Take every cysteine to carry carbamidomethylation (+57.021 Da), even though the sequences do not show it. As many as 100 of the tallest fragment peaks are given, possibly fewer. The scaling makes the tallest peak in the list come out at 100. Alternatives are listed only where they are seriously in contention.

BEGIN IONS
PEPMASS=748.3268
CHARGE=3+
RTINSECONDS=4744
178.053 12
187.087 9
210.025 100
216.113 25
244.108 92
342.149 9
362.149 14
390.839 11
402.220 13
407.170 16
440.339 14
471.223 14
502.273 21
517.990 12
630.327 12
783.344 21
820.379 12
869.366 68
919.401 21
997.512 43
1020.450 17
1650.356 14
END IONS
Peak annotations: 244.108: b2, 869.366: y16(2+), 216.113: a2, 783.344: y14(2+), 407.170: b3, 471.223: y8(2+)
Ranking:
1. GWYVGDGVNHCGPPEENMPK	strong
Molecular formula: C97H139N27O31S2 | Mass error: +0.6 ppm | Backbone bonds with an ion: 5 of 19 | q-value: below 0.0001 | Protein: Nidogen (nid-1, Q93791) | Residues: 804-823 | Order not fixed by the main ion series: G1-W2, G5-D6, G7-G12, P13-K20

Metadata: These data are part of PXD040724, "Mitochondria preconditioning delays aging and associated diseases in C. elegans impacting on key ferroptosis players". Origin (species): Caenorhabditis elegans. About 4000 worms per sample lysed with a TissueLyser II, in-solution tryptic digestion, micro-SPE clean-up, LC-MS/MS on a Q Exactive. The sample: material: whole worms; extract: tryptic digest of worm lysate. Peptides were generated by digestion with trypsin. Tandem mass spectra were obtained on Q Exactive.